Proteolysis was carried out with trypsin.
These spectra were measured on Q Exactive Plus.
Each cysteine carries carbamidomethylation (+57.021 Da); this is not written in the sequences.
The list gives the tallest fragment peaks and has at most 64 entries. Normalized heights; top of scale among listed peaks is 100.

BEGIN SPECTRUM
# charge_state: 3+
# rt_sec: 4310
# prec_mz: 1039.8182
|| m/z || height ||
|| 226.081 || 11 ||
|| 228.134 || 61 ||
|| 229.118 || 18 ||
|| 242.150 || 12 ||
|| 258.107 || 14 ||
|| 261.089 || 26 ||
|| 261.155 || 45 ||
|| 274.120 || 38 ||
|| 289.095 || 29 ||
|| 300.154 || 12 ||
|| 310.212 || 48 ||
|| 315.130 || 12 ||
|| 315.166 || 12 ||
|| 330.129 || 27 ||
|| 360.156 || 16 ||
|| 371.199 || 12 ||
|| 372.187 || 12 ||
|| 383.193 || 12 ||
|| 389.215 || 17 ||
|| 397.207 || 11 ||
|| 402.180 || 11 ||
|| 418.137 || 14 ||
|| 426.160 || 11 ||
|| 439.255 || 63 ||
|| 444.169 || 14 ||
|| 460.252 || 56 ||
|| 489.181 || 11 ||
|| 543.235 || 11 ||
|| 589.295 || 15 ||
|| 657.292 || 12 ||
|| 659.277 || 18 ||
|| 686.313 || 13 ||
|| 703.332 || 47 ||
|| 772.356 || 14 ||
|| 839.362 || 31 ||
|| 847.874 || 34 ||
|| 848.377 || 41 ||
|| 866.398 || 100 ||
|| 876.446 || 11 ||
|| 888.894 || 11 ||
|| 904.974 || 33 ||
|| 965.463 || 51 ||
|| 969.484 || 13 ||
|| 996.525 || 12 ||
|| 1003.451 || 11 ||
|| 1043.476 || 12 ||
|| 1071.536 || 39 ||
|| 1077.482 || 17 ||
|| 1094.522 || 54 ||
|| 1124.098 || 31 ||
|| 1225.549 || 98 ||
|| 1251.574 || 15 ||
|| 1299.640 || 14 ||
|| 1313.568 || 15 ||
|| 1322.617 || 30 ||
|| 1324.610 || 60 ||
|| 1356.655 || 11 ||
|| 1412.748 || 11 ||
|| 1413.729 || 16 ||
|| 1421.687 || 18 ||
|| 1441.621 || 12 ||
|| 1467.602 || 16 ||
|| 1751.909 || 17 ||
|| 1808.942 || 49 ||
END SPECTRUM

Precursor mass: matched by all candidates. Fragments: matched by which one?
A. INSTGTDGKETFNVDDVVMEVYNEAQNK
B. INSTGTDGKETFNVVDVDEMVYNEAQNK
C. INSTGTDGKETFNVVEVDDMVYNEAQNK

The answer is A, INSTGTDGKETFNVDDVVMEVYNEAQNK. b and y ions matched: 15 for A, 12 for B and 11 for C.

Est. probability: 99%
Fragment assignments: 261.155: y(2), 389.215: y(3), 460.252: y(4), 589.295: y(5), 703.332: y(6), 866.398: y(7), 965.463: y(8), 1094.522: y(9), 1225.549: y(10), 1324.610: y(11), 228.134: b(2), 315.166: b(3), 1003.451: b(10), 1251.574: b(12), 847.874: b(16)^2+, 372.187: y(3)-NH3, 686.313: y(6)-NH3, 848.377: y(7)-H2O, 1077.482: y(9)-NH3, 839.362: b(16)-NH3^2+, 888.894: b(17)-NH3^2+, 229.118: int(EV), 261.089: int(ME), 315.130: int(NEA), 330.129: int(VDD), 360.156: int(VME), 444.169: int(NVDD)